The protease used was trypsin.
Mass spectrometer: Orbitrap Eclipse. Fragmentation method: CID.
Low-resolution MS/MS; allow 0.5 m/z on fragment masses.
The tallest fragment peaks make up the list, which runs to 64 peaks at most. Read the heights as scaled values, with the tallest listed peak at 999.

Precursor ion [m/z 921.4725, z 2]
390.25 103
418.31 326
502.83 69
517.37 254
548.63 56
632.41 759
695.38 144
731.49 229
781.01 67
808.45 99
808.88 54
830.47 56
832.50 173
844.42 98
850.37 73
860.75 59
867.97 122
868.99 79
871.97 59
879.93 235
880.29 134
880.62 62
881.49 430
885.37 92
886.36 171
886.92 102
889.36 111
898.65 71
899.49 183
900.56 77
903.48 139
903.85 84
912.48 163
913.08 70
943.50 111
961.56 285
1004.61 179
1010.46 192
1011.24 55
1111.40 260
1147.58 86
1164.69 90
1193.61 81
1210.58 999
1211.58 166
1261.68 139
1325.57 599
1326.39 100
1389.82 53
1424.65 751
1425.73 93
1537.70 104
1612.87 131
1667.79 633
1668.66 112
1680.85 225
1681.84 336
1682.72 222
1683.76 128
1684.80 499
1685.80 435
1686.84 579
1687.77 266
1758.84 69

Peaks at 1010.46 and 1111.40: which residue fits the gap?
The spacing comes out at 100.94. That corresponds to threonine (T), residue mass 101.05.

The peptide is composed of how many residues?
Length: 12 residues.

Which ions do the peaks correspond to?
ion	m/z
y(5)	695.38
y(6)	881.49
y(7)	1010.46
y(8)	1111.40
y(9)	1210.58
y(10)	1325.57
y(11)	1424.65
b(1)	418.31
b(2)	517.37
b(3)	632.41
b(4)	731.49
b(5)	832.50
b(6)	961.56
b(7)	1147.58
b(8)	1261.68
b(9)	1389.82
b(11)	1667.79
y(9)-NH3	1193.61
b(6)-H2O	943.50
a(1)	390.25
precursor-H2O^2+	912.48
y(9) M+1	1211.58
y(10) M+1	1326.39
y(11) M+1	1425.73
b(11) M+1	1668.66

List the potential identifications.
[+304.2071]-LVDVTEWNQYDR - firm, 99%

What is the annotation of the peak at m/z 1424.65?
m/z 1424.65 is y(11): the last 11 residues (VDVTEWNQYDR), charge 1+.

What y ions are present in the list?
y5, y6, y7, y8, y9, y10 and y11.

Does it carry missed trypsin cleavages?
No.